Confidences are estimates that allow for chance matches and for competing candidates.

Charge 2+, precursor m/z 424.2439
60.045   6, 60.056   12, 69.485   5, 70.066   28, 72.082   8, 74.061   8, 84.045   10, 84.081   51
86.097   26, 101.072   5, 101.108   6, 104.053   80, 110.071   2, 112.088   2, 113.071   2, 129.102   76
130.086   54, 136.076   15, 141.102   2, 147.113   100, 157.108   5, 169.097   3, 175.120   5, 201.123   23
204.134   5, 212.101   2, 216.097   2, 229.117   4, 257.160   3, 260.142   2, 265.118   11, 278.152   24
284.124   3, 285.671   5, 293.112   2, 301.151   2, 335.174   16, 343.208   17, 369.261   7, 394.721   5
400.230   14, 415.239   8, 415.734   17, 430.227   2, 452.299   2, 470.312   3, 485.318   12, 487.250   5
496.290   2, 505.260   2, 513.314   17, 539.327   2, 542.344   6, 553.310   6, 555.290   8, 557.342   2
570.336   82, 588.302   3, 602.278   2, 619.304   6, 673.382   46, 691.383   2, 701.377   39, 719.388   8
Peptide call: RATALGMK
Conf.: near certain, 98%
Other candidates: none in contention
Elemental formula: C35H66N12O10S
Theoretical neutral mass: 846.4746 Da
Bond coverage: 5 of 7
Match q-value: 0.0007
Source protein: D-2-hydroxyacid dehydrogenase (F7D13_11770, A0ABX6EJZ0)
Location: 164-171
Order taken from the database: A2-A4
Marked peaks:
y1 +K	147.113
y2 +M	278.152
y3 +G	335.174
y7	691.383
b4	400.230
b5 +L	513.314
b5 2+	257.160
b6 +G	570.336
b6 2+	285.671
b7 +M	701.377
y1-H2O	129.102
y1-NH3	130.086
y2-H2O	260.142
b5-NH3	496.290
b6-NH3	553.310
a5	485.318
a6	542.344
a7	673.382
parent-H2O 2+	415.239
parent-NH3 2+	415.734
immonium T	74.061
immonium K-NH3	84.081
immonium L/I	86.097
immonium K	101.108
immonium M	104.053
immonium R-NH3	112.088

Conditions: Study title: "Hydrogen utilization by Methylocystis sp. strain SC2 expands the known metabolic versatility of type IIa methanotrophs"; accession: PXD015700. organism=Methylocystis hydrogenophila. Conditions of this sample: strain: SC2; material: cells. Peptides were generated by digestion with trypsin. Data acquired on Q Exactive.